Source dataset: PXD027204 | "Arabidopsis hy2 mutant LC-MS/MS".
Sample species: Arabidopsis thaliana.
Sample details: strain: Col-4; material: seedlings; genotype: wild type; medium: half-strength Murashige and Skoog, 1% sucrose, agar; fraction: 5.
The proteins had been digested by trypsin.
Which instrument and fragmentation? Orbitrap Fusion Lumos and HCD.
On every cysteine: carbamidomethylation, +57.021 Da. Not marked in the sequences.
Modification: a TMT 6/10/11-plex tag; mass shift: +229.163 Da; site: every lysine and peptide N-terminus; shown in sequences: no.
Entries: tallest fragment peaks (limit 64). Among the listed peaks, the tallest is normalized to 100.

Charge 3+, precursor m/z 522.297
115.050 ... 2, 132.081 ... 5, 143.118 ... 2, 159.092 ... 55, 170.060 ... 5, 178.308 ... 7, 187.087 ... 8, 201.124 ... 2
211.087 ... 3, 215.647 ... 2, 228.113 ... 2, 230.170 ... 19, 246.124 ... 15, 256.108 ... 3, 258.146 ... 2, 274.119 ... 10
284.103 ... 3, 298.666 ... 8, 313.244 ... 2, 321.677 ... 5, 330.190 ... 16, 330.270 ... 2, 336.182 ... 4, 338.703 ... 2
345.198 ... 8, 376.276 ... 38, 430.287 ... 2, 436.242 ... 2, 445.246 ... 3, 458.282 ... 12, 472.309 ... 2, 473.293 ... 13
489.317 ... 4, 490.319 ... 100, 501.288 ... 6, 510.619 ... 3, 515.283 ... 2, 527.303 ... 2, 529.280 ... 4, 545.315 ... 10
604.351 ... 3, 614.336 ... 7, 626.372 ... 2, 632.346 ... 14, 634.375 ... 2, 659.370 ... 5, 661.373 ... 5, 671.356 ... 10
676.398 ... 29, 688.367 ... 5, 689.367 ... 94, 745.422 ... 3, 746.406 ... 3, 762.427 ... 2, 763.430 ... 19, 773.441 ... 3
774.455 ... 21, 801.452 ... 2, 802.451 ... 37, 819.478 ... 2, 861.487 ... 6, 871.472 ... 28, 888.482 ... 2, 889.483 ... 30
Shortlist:
#1 DISSGLSWNK (0.99)
Modifications: only the fixed ones
Matched intensity: 86%
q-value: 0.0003
Precursor neutral mass: 1563.869 Da
Residues whose order the peaks leave open: none
Ions assigned: 490.319: y(2); 689.367: b(5); 159.092: imm. W; 376.276: y(1); 802.451: b(6); 889.483: b(7); 676.398: y(3); 871.472: b(7)-H2O; 774.455: a(6); 763.430: y(4); 230.170: tag ion; 330.190: y(3)-NH3²⁺; 246.124: int SW-CO; 632.346: b(4); 473.293: y(2)-NH3; 458.282: b(2); 274.119: int SW; 671.356: b(5)-H2O; 545.315: b(3); 345.198: b(1); 614.336: b(4)-H2O; 861.487: a(7); 659.370: y(3)-NH3; 661.373: a(5); 746.406: y(4)-NH3; 604.351: a(4); 745.422: y(4)-H2O; 256.108: int SW-H2O; 430.287: a(2); 527.303: b(3)-H2O; 338.703: y(3)²⁺; 201.124: int IS; 472.309: y(2)-H2O; 258.146: int SGL